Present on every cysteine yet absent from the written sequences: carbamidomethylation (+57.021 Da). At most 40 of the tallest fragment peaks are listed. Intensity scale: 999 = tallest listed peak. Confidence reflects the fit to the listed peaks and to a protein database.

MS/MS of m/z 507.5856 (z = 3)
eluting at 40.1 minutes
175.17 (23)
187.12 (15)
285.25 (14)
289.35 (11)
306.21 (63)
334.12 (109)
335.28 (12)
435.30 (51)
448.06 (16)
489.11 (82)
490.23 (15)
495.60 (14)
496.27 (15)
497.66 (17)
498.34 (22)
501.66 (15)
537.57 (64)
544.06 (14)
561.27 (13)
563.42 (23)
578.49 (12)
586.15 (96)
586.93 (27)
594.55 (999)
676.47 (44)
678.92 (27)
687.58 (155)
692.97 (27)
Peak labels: y1 at 175.17, a2 at 306.21, b2 at 334.12, y3 at 435.30, y8(2+) at 537.57, y4 at 563.42, y9-17(2+) at 586.15, y9(2+) at 594.55, y5 at 676.47, y10(2+) at 687.58
Call: FWNIFHLQP(+15.99)M(+15.99)R (prob. 0.45); alternatively FWNLFHLQP(+15.99)M(+15.99)R (prob. 0.45)
I/L variants: identical fragment masses.
Precursor neutral mass: 1519.735 Da

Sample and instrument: Species sampled: Arabidopsis thaliana. The sample: material: recombinant phototropin2 protein; genotype: wild type Phot2. Proteins were proteolysed with trypsin. Acquired on LTQ Orbitrap with CID. Fragments were measured at unit resolution, so match them within 0.5 m/z.